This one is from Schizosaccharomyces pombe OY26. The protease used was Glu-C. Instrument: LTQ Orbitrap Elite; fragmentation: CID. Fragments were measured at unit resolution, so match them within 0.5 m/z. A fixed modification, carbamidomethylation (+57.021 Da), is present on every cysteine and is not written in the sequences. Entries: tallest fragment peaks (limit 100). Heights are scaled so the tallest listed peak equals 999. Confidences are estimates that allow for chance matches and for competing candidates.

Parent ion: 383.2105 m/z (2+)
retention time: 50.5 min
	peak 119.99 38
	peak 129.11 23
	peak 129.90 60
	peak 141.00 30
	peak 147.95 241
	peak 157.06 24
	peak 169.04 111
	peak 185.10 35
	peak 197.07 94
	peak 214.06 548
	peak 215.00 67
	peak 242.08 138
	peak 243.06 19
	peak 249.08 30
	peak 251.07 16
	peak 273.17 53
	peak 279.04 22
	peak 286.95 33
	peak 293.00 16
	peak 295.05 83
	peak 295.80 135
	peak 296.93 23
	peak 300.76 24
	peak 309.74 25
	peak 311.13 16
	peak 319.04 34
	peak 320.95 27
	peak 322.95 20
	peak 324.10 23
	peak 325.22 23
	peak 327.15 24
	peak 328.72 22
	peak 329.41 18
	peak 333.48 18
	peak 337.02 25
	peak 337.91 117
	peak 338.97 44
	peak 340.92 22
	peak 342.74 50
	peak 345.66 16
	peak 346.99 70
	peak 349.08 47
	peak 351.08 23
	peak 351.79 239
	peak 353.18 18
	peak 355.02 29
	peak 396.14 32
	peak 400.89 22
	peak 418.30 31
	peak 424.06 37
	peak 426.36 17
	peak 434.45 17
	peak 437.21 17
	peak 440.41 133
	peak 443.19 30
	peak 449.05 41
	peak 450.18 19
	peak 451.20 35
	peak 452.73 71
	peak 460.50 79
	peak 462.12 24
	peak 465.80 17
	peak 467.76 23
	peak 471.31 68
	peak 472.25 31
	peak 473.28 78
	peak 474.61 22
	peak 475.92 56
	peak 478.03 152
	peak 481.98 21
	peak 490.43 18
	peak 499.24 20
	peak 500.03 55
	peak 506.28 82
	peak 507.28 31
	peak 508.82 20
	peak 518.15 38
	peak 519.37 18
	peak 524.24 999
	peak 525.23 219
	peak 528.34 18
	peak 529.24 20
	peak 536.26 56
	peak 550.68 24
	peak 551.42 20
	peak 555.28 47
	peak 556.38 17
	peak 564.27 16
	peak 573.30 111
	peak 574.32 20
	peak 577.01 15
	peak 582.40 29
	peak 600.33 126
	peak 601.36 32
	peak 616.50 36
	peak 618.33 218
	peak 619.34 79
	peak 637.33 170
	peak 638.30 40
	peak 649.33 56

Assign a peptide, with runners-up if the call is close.
KIASAFE [0.98]

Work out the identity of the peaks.
119.99 immonium F, 147.95 y1, 214.06 a2, 242.08 b2, 295.05 y2, 471.31 b5, 524.24 y5, 525.23 y5 isotope, 600.33 b6-H2O, 618.33 b6, 637.33 y6, 638.30 y6 isotope

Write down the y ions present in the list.
y1, y2, y5 and y6.

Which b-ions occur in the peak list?
b2, b5 and b6.

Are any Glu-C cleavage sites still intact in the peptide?
Missed cleavages: none.